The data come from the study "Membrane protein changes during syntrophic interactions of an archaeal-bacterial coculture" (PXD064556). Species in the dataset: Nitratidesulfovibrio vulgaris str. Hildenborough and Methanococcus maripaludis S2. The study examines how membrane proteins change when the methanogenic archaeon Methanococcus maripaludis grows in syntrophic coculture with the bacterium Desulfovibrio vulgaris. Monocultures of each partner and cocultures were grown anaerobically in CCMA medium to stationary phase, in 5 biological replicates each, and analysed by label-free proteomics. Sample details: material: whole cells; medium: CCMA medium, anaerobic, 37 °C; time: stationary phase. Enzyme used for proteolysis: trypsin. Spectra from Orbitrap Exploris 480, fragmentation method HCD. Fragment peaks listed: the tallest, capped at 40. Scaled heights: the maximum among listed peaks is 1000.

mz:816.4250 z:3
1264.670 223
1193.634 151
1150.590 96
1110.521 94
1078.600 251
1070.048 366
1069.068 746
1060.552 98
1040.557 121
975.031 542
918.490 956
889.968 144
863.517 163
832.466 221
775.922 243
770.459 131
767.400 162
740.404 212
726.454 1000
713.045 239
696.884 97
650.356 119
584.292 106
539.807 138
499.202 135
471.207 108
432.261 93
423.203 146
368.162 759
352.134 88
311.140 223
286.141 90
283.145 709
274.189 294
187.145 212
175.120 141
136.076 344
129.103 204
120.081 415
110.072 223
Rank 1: FYGMLGDLASKADGSAHPLLEVR
Match confidence: secure
Chemical formula: C109H171N29O33S; Calculated mass: 2446.2315 Da; Matched intensity: 86%; Cleavages seen: 16 of 22; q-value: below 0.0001; Protein: ATP synthase gamma chain (atpG, Q72E03); Residues: 49-71; Species: Nitratidesulfovibrio vulgaris; Precursor neutral mass: 2446.253 Da
Assignments: H immonium (110.072); F immonium (120.081); Y immonium (136.076); y1 (175.120); y2 (274.189); a2 (283.145); int LGD (286.141); b2 (311.140); int YGM (352.134); b3 (368.162); y7^2 (432.261); a4 (471.207); b4 (499.202); y10^2 (539.807); y13^2 (696.884); y21^3 (713.045); y6 (726.454); y14^2 (740.404); y22^3 (767.400); y15^2 (775.922); y16^2 (832.466); y7 (863.517); y18^2 (918.490); y19^2 (975.031); y20^2 (1040.557); y21-NH3^2 (1060.552); y21^2 (1069.068); y10 (1078.600); y22^2 (1150.590); y11 (1193.634); y12 (1264.670)